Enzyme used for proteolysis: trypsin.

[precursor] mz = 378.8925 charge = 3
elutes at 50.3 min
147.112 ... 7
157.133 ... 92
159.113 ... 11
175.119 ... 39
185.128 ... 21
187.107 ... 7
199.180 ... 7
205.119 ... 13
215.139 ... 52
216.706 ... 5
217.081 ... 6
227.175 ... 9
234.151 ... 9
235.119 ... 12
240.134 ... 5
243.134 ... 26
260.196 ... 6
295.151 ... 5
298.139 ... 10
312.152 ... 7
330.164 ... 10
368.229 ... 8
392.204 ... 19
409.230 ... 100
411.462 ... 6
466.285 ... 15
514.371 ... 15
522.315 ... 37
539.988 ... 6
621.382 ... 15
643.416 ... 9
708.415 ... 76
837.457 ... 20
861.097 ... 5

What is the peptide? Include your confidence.
AILESVLPHR
Certainty: 0.99
Next best: none found

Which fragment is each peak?
409.230 y3, 157.133 a2, 708.415 y6, 215.139 internal LE-CO, 175.119 y1, 522.315 y4, 243.134 internal LE, 185.128 b2, 837.457 y7, 392.204 y3-NH3, 621.382 y5, 205.119 y3(2+), 235.119 internal PH, 159.113 internal SV-CO, 330.164 internal LES, 227.175 internal IL, 187.107 internal SV, 199.180 internal IL-CO, 217.081 internal ES, 295.151 y2-NH3

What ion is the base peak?
Ion: y3. m/z: 409.230. Corresponds to the last 3 residues (PHR), charge 1+.